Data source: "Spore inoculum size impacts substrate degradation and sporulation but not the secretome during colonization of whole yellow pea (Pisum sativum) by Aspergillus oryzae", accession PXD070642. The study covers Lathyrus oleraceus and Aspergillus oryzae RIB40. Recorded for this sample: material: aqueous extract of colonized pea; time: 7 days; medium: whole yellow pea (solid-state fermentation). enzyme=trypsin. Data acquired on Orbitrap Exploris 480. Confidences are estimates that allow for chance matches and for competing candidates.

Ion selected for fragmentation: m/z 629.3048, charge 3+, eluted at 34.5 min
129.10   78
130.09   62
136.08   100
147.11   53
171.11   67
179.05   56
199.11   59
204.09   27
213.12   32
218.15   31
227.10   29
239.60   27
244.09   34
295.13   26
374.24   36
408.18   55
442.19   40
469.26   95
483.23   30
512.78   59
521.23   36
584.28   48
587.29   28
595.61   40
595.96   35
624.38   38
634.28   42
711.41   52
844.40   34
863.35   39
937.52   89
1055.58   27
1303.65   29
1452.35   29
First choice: TPNEAAYDSPESHIGVAK
How sure: near certain, 99%
Modifications: none | Elemental formula: C81H124N22O30 | Intensity explained: 62% | Backbone bonds with an ion: 10 of 17 | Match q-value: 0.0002 | Source protein: cystathionine beta-synthase (AO090011000931, Q2TZA8) | Protein's organism: Aspergillus oryzae
Annotation:
y1-H2O: 129.10
y1-NH3: 130.09
immonium Y: 136.08
y1: 147.11
a2: 171.11
b2: 199.11
y2: 218.15
internal PE: 227.10
y4: 374.24
b4: 442.19
y9^2: 469.26
y10^2: 512.78
b6: 584.28
y6: 624.38
y7: 711.41
y16^2: 844.40
y9: 937.52